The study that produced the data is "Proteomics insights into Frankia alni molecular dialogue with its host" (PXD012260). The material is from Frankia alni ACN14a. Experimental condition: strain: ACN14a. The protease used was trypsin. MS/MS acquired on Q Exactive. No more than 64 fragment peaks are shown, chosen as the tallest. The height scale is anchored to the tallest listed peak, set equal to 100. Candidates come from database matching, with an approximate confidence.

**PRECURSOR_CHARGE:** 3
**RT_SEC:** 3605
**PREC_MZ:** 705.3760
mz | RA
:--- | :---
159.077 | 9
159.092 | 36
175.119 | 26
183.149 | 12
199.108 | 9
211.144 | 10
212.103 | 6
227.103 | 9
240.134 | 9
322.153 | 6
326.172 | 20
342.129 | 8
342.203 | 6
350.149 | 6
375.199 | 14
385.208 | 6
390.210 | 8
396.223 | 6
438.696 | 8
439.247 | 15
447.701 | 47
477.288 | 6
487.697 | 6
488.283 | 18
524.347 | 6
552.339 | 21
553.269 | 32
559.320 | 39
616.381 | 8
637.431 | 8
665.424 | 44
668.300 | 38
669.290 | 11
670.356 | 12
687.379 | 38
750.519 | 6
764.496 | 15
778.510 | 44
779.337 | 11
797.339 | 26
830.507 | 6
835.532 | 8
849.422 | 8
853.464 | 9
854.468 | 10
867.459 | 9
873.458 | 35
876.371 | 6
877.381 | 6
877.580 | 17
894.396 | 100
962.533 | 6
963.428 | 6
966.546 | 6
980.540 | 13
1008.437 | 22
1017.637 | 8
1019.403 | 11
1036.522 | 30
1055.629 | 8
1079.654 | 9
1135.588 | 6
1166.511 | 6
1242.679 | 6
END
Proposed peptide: LPLDLLLVASANPEDYTNR (secure)
Modifications: none | Calculated mass: 2113.1055 Da | Error: +0.3 ppm | Explained intensity: 55% | Cleavages seen: 13 of 18 | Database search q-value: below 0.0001 | From protein: Magnesium chelatase (FRAAL6214, Q0RCI7) | Precursor neutral mass: 2113.106 Da | Residues whose order the peaks leave open: L1-P2, L3-L5, S10-A11, T17-N18
Peak annotations: 159.077: AS internal | 175.119: y1 | 183.149: a2 | 199.108: PE-CO internal | 211.144: b2 | 212.103: NP internal | 227.103: PE internal | 326.172: PLD internal | 342.129: PED internal | 342.203: LDL internal | 390.210: y3 | 438.696: y7-H2O^2+ | 447.701: y7^2+ | 524.347: a5 | 552.339: b5 | 553.269: y4 | 637.431: a6 | 665.424: b6 | 668.300: y5 | 778.510: b7 | 779.337: y6-H2O | 797.339: y6 | 877.580: b8 | 894.396: y7 | 1008.437: y8 | 1017.637: b10-H2O | 1166.511: y10